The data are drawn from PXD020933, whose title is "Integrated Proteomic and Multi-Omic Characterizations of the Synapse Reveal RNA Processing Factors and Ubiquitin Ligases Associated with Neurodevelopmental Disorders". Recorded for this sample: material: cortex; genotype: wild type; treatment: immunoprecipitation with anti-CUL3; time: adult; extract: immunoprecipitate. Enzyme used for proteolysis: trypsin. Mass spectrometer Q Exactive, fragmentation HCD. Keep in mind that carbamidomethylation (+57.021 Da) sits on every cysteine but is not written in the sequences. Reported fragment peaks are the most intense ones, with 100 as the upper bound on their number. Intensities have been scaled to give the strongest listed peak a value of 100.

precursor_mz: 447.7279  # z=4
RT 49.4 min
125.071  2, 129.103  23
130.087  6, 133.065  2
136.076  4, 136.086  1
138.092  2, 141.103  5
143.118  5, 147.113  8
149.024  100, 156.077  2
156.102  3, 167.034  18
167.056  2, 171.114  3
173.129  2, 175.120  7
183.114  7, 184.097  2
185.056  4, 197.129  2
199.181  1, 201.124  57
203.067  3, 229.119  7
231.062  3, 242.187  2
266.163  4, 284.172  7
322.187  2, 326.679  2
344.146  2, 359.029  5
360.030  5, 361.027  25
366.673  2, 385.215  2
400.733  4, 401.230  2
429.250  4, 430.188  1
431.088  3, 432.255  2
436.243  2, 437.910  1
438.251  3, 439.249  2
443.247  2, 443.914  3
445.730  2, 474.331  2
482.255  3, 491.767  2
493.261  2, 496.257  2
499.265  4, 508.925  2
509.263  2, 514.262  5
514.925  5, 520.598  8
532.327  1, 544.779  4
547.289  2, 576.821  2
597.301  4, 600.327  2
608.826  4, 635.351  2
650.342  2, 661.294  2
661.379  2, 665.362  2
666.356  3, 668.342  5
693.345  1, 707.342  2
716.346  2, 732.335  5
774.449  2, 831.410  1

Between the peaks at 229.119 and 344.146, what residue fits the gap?
The residue mass of aspartate (D) is 115.027, which matches the gap of 115.027.

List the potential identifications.
DLDDLKKEVAM(ox)TEHK (99%)

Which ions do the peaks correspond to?
129.103 = y1-18, 130.087 = y1-17, 147.113 = y1, 201.124 = a2, 229.119 = b2, 266.163 = y2-18, 284.172 = y2, 344.146 = b3, 366.673 = y6^2, 443.914 = y11^3, 482.255 = y12^3, 496.257 = y4-18, 514.262 = y4, 520.598 = y13^3, 544.779 = y9^2, 576.821 = y10-64^2, 597.301 = y5-64, 608.826 = y10^2, 661.294 = y5, 665.362 = y11^2, 668.342 = y6-64, 732.335 = y6, 831.410 = y7

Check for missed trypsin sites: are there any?
Total missed: 2 (after K6 and K7).

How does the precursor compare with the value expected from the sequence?
The error is +3.0 ppm, given a calculated m/z of 447.7266.